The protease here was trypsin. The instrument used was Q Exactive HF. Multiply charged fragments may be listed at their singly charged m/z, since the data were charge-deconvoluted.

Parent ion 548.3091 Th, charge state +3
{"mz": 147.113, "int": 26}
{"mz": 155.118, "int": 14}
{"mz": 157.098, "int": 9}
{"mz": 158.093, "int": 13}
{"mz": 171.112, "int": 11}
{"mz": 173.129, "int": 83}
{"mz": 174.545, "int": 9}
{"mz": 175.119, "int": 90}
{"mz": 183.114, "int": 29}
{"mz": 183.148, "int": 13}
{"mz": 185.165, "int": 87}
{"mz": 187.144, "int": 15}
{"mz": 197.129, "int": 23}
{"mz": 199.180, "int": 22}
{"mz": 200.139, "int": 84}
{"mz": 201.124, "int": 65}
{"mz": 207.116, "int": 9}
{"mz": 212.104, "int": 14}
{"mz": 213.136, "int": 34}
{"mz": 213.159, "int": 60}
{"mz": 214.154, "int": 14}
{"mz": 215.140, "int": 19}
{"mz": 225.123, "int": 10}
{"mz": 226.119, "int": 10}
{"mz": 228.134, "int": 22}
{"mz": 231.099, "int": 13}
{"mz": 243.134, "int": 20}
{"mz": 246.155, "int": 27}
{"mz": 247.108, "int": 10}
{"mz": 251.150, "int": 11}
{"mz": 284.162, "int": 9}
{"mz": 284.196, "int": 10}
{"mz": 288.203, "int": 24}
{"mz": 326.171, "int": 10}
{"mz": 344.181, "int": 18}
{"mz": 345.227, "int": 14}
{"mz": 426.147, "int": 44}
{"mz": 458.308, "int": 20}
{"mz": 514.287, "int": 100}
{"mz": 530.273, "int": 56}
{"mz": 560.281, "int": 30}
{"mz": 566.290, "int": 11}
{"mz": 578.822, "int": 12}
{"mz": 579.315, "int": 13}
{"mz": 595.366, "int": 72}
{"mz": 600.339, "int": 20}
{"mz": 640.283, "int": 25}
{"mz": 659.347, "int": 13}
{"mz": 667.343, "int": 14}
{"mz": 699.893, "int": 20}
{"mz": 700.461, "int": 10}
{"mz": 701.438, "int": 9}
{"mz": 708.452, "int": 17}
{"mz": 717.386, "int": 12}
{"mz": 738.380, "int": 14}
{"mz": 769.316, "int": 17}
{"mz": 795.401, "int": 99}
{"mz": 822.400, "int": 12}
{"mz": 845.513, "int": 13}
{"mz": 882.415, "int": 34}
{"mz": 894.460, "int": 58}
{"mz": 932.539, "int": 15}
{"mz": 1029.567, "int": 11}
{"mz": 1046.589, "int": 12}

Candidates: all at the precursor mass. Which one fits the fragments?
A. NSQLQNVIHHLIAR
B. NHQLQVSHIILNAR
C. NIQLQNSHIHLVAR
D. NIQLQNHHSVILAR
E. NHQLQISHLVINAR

Chosen: C (NIQLQNSHIHLVAR).

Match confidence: firm, 99%
Fragment matches: y1 (175.119), a2 (200.139), y5 (595.366), y2 (246.155), b2 (228.134), y12-NH3^2 (699.893), y4 (458.308), y6 (708.452), y8 (932.539), y3 (345.227), y1-NH3 (158.093), y7 (845.513), b5-H2O (579.315), y9 (1046.589), y10-H2O^2 (578.822), y9-NH3 (1029.567), int(LVA) (284.196)